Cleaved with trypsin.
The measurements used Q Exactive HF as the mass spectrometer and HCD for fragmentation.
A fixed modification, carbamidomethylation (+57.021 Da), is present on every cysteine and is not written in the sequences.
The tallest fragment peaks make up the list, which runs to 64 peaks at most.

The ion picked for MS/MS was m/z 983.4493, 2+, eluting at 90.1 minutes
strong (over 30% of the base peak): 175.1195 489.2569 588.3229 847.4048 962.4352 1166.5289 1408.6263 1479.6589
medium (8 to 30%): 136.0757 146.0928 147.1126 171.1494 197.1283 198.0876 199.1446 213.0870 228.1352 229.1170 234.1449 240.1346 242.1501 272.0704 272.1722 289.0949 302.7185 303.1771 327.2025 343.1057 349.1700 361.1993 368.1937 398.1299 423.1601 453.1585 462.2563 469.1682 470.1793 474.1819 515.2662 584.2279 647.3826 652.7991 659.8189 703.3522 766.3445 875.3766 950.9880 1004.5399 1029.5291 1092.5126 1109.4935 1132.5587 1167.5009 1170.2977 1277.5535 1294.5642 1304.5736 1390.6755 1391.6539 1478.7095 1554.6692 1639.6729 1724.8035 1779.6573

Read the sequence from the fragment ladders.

Charge 2+ and m/z 983.4493 put the neutral mass of the precursor at 1964.884 Da.

y ladder as read from the C-terminus, with water plus a proton (19.018) as the base:
y1 175.1195: +156.1017 = R
y2 361.1993: +186.0798 = W
y3 489.2569: +128.0576 = Q
y4 588.3229: +99.0660 = V
y5 703.3522: +115.0293 = D
y7 847.4048: +144.0526 = possibly G + S
y8 962.4352: +115.0304 = D
y9 1109.4935: +147.0583 = F
y10 1166.5289: +57.0354 = G
y12 1408.6263: +242.0974 = possibly N + Q
y13 1479.6589: +71.0326 = A
y14 1639.6729: +160.0140 = C(+57.02)
Delta mass, final y ion to intact peptide (MH+): 326.22 = an unassigned stretch

Here is the b series, read from the N-terminus and starting from a proton (1.007):
b2 199.1446: +198.1373 = possibly V + V
b3 327.2025: +128.0579 = Q

Result: [gap 198.1373]QCA[gap 242.0974]GFD[gap 144.0526]DVQWR, incomplete where a mass is shown.

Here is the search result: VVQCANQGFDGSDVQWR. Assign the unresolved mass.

Gap 198.1373 -> VV (198.137)
Gap 242.0974 -> NQ (242.102)
Gap 144.0526 -> GS (144.053)
The peptide's calculated mass is 1964.880 Da.

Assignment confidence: very high
Matched peaks: a2 = 171.1494 | y1 = 175.1195 | b2 = 199.1446 | internal VQ = 228.1352 | internal QC = 289.0949 | b3 = 327.2025 | y2 = 361.1993 | y3 = 489.2569 | y4 = 588.3229 | y5 = 703.3522 | y7 = 847.4048 | y15-H2O^2 = 875.3766 | y8 = 962.4352 | y9 = 1109.4935 | y10 = 1166.5289 | y11-NH3 = 1277.5535 | y11 = 1294.5642 | y12 = 1408.6263 | y13 = 1479.6589 | y14 = 1639.6729